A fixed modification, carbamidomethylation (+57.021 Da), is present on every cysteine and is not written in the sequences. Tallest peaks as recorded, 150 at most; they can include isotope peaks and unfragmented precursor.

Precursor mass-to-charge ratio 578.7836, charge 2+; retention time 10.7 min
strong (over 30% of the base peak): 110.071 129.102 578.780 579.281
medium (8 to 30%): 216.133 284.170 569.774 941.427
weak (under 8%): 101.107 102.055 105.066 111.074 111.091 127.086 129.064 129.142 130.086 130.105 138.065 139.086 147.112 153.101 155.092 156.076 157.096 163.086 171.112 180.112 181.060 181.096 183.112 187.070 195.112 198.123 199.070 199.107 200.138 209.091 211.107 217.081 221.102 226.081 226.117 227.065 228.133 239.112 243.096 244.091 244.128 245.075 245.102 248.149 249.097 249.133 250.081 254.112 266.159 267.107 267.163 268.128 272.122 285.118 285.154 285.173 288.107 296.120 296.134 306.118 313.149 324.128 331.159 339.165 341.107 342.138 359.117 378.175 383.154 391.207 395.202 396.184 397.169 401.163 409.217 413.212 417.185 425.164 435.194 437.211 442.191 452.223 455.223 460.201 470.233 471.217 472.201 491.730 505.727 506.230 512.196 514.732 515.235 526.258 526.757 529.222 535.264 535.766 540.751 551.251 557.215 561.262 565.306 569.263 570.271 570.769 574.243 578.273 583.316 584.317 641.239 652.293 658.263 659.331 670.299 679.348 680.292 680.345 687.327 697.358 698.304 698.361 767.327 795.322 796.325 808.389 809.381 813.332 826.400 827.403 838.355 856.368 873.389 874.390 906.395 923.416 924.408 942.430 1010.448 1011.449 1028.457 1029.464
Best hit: SKDENLGEHK (99%)
Formula: C47H77N15O19; Theoretical neutral mass: 1155.5520 Da; Error: +0.5 ppm; Explained intensity: 88%; Bond coverage: 9 of 9; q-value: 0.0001; Observed mass: 1155.553 Da
Annotated peaks:
ion	m/z
imm. K	101.11
imm. E	102.06
imm. H	110.07
imm. H isotope	111.07
y1-H2O	129.10
y1-NH3	130.09
y1-H2O isotope	130.11
y1	147.11
internal LG	171.11
internal GE	187.07
b2-H2O	198.12
b2-NH3	199.11
internal NL-CO	200.14
b2	216.13
internal DE-CO	217.08
internal EN-H2O	226.08
internal DE-H2O	227.07
internal NL	228.13
internal EH-CO	239.11
internal EN	244.09
internal KD	244.13
internal DE	245.08
internal EH-H2O	249.10
y2-H2O	266.16
internal EH	267.11
y2-H2O isotope	267.16
y2	284.17
internal NLG	285.15
y2 isotope	285.17
internal GEH-H2O	306.12
b3-H2O	313.15
internal GEH	324.13
b3	331.16
internal DEN-H2O	341.11
internal DEN	359.12
y3-H2O	395.20
y3-NH3	396.18
y3	413.21
internal LGEH	437.21
b4-H2O	442.19
y4-H2O	452.22
b4	460.20
y4	470.23
y8++	471.22
internal DENL	472.20
b9++	505.73
b9++ isotope	506.23
y9-H2O++	526.26
y9-H2O++ isotope	526.76
y9++	535.26
y9++ isotope	535.77
b5-NH3	557.22
y5-H2O	565.31
precursor-H2O++	569.77
precursor-H2O++ isotope	570.27
precursor-H2O++ 2nd isotope	570.77
b5	574.24
precursor++	578.78
precursor++ isotope	579.28
y5	583.32
y5 isotope	584.32
a6	659.33
b6-NH3	670.30
y6-H2O	679.35
b6	687.33
y6	697.36
y6 isotope	698.36
y7-H2O	808.39
y7-NH3	809.38
y7	826.40
y7 isotope	827.40
b8-NH3	856.37
b8	873.39
b8 isotope	874.39
y8-H2O	923.42
y8-NH3	924.41
y8	941.43
y8 isotope	942.43
b9	1010.45
b9 isotope	1011.45

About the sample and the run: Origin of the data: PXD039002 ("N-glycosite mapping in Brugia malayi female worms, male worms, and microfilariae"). Sample organism: Brugia malayi. Experimental condition: material: whole worms; time: adult male; treatment: PNGase F deglycosylation in 18O water; extract: total tryptic peptides (no enrichment). Protease used: trypsin. Spectrometer: Q Exactive.